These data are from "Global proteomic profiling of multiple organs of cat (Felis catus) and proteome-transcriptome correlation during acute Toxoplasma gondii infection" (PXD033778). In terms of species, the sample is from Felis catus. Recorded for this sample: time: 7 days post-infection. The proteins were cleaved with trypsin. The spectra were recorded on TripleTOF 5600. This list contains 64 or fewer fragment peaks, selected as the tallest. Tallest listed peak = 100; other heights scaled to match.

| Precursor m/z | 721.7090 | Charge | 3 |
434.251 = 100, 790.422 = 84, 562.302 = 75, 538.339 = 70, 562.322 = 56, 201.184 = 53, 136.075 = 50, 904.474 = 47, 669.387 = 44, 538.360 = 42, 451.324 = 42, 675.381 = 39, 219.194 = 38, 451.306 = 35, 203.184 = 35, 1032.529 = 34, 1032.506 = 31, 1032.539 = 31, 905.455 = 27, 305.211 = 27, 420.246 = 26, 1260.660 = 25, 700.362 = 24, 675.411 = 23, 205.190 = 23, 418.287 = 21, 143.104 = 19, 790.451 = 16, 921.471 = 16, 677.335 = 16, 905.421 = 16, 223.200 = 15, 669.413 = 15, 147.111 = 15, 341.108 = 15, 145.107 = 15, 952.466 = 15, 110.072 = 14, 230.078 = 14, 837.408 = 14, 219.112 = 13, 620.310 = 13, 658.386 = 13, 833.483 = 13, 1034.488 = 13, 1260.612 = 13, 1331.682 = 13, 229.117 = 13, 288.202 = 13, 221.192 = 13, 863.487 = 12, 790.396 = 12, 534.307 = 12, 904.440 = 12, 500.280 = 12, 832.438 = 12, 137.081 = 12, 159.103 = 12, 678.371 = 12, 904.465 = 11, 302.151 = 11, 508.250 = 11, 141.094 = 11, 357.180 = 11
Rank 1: (itraq8)-EQLDNQLDAYMSK(itraq8) (prob. 99%)
Elemental formula: C79[13C]14H151N23[15N]2O31S | Calculated mass: 2162.1139 Da | Error: -4.0 ppm | Share of listed intensity explained: 36% | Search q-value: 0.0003 | Source protein: Chromatin target of PRMT1 protein C-terminal domain-containing protein (CHTOP, A0ABI7WT42) | Observed mass: 2162.105 Da | Residues whose order the peaks leave open: L7-D8
Peak annotations: b1 434.251, b4 790.422, b2 562.322, imm. Y 136.075, y3 669.387, y2 538.360, y1 451.324, b6 1032.529, cleaved tag 305.211, b8 1260.660, b3 675.411, b9 1331.682, y4 832.438, b5 904.465, internal-QLD 357.180